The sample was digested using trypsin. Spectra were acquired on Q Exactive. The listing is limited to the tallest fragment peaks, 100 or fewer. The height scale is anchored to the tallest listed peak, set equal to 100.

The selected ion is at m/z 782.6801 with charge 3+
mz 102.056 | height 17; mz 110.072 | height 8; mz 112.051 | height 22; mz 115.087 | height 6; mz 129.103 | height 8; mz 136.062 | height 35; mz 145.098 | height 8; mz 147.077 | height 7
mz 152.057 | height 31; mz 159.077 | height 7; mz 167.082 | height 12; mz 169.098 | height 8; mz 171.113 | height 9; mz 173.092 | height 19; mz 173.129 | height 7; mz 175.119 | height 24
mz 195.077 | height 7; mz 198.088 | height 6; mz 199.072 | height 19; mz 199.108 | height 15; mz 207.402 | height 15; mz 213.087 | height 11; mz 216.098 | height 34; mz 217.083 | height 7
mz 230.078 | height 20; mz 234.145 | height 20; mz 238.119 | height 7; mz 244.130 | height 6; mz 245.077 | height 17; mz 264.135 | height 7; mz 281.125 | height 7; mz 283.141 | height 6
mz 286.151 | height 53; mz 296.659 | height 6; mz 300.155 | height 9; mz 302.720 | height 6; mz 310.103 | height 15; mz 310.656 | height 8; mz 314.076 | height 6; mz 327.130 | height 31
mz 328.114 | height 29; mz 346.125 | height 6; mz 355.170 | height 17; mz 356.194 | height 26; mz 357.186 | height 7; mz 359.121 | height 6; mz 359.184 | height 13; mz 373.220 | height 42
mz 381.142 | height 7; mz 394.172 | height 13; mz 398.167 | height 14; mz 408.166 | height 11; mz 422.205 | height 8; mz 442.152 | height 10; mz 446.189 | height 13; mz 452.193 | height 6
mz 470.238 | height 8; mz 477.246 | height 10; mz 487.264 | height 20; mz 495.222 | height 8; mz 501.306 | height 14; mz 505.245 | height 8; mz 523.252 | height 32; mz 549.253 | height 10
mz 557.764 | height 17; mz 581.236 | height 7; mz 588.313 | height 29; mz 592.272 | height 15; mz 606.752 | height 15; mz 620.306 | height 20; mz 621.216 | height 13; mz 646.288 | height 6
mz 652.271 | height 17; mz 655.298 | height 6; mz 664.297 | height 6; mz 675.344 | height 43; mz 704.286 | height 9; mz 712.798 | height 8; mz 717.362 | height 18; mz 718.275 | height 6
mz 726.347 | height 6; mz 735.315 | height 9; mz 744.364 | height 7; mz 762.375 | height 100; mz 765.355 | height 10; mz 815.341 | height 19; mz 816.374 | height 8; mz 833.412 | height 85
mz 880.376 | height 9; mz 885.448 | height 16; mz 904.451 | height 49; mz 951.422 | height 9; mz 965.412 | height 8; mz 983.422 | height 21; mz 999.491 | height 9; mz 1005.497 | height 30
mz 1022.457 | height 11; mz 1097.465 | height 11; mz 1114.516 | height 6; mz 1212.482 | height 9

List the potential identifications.
1. TPTGPS[+79.9663]PPPANDETAASSTNPTR (0.98)

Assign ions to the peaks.
* 102.056 = immonium E
* 145.098 = int TA-CO
* 159.077 = int TG
* 169.098 = int PA
* 171.113 = a2
* 173.092 = int TA
* 175.119 = y1
* 198.088 = int TN-H2O
* 199.108 = b2
* 216.098 = int TN
* 217.083 = int DE-CO
* 230.078 = int ND
* 244.130 = int TAA
* 245.077 = int DE
* 283.141 = int PAN
* 286.151 = y5-NH3^2
* 300.155 = b3
* 328.114 = int DET-H2O
* 346.125 = int DET
* 356.194 = y3-NH3
* 359.121 = int NDE
* 373.220 = y3
* 398.167 = int PAND
* 470.238 = y4-NH3
* 477.246 = int PPPAN
* 487.264 = y4
* 495.222 = int PPAND
* 523.252 = b6-H3PO4
* 588.313 = y5
* 592.272 = int PPPAND
* 620.306 = b7-H3PO4
* 675.344 = y6
* 717.362 = b8-H3PO4
* 718.275 = b7
* 744.364 = y7-H2O
* 762.375 = y7
* 815.341 = b8
* 816.374 = y8-NH3
* 833.412 = y8
* 885.448 = b10-H3PO4
* 904.451 = y9
* 965.412 = b10-H2O
* 983.422 = b10
* 999.491 = b11-H3PO4
* 1005.497 = y10
* 1097.465 = b11
* 1114.516 = b12-H3PO4
* 1212.482 = b12